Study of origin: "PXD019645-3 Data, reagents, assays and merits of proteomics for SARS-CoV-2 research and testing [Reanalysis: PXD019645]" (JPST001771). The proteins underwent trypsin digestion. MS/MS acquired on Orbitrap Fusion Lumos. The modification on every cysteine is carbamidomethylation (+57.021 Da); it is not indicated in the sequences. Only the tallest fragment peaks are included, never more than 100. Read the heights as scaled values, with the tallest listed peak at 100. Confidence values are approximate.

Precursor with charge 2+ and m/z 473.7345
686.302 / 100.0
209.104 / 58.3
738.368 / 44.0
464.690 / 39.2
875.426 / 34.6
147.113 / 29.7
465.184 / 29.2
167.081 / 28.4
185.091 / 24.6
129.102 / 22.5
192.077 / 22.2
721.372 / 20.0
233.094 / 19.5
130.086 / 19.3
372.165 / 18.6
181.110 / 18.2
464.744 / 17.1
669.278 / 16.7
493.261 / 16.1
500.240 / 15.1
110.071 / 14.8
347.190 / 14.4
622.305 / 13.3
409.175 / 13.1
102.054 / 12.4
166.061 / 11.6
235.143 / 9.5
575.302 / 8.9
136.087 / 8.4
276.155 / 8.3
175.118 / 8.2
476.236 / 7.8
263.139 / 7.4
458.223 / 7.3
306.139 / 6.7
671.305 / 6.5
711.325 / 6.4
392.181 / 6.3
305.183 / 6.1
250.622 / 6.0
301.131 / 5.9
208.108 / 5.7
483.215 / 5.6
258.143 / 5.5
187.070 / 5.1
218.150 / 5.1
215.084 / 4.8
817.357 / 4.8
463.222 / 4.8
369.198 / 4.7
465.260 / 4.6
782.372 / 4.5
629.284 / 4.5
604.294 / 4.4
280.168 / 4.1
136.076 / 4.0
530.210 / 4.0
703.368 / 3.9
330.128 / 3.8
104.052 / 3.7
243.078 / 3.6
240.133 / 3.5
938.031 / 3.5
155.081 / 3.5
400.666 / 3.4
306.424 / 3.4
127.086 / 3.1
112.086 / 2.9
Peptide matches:
1) AHYVEAEK | near certain
Modified residues: none; Monoisotopic mass: 945.4556 Da; Precursor error: -1.2 ppm; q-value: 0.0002; Observed mass: 945.454 Da; Order not shown by the fragments: none
Fragment matches: b2 209.10 | y6 738.37 | y7 875.43 | y1 147.11 | y1-H2O 129.10 | y1-NH3 130.09 | b3 372.17 | a2 181.11 | Imm-H 110.07 | y3 347.19 | Imm-E 102.05 | y5 575.30 | y2 276.16 | y4 476.24 | y4-H2O 458.22 | b6 671.31 | int. YVE 392.18 | y2-H2O 258.14 | Imm-Y 136.08 | int. EAE 330.13